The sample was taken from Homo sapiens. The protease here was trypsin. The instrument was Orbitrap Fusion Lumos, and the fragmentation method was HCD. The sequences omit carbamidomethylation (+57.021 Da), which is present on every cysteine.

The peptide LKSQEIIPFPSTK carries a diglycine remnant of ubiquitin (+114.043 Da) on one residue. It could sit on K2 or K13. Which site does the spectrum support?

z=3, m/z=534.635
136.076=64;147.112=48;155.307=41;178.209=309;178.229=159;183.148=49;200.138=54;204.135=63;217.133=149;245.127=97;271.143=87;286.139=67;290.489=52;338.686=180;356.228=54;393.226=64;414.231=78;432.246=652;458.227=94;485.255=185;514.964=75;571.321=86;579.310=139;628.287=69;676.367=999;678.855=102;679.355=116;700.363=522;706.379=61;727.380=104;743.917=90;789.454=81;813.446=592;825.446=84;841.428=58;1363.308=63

Judged by y4 at 432.246, y6 at 676.367 and b6 at 813.446, the fit is to K2 and not to K13. The modification is on K2: LK[GG]SQEIIPFPSTK.

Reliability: 0.99
Fragment matches: 147.112 (y1) | 217.133 (internal-PF-CO) | 245.127 (internal-PF) | 286.139 (internal-PST) | 338.686 (y6++) | 356.228 (b2) | 414.231 (y4-H2O) | 432.246 (y4) | 458.227 (internal-SQEI) | 571.321 (b4) | 579.310 (y5) | 676.367 (y6) | 700.363 (b5) | 789.454 (y7) | 813.446 (b6)